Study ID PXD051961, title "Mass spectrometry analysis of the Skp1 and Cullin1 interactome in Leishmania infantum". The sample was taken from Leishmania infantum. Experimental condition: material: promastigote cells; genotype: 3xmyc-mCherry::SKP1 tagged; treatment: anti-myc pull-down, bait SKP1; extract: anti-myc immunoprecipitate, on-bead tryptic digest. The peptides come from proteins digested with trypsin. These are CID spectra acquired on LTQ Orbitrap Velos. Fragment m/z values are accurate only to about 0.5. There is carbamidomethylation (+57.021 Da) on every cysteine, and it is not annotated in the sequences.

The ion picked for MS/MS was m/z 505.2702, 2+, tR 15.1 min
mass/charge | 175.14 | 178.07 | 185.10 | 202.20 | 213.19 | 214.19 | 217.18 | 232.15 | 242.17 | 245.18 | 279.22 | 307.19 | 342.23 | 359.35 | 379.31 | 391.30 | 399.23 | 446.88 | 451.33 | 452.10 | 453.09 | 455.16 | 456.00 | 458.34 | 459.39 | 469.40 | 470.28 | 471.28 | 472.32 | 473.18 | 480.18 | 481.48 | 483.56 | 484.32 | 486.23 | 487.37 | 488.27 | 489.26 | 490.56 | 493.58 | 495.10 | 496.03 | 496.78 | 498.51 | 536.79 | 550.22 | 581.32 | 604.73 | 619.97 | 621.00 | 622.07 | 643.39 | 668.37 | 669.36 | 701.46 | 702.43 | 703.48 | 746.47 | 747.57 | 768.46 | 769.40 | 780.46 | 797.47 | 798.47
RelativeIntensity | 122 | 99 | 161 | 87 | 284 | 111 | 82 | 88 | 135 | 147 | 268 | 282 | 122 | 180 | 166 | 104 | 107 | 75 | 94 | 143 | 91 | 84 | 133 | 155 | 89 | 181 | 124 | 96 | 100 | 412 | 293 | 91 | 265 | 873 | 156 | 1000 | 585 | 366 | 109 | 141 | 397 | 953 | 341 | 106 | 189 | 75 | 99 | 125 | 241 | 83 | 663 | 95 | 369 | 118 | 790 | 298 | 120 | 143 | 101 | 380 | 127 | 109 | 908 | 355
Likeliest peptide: VLESTTFGR (prob. 0.99)
Monoisotopic mass: 1008.5240 Da; Error: +1.8 ppm; Matched intensity: 28%; Bond coverage: 8 of 8; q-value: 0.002; Source protein: Trifunctional_enzyme_alpha_subunit_-_mitochondrial_precursor-like_protein (LINF_260020500, A0A6L0XL90); Position in protein: 212-220; Neutral mass: 1008.526 Da; Residues whose order the peaks leave open: none
Peak annotations: 496.03 [prec-H2O(2+)], 797.47 [y7], 668.37 [y6], 798.47 [y7 M+1], 480.18 [y4], 213.19 [b2], 379.31 [y3], 185.10 [a2], 456.00 [y8(2+)], 342.23 [b3], 175.14 [y1], 669.36 [y6 M+1], 581.32 [y5], 232.15 [y2], 446.88 [y8-H2O(2+)]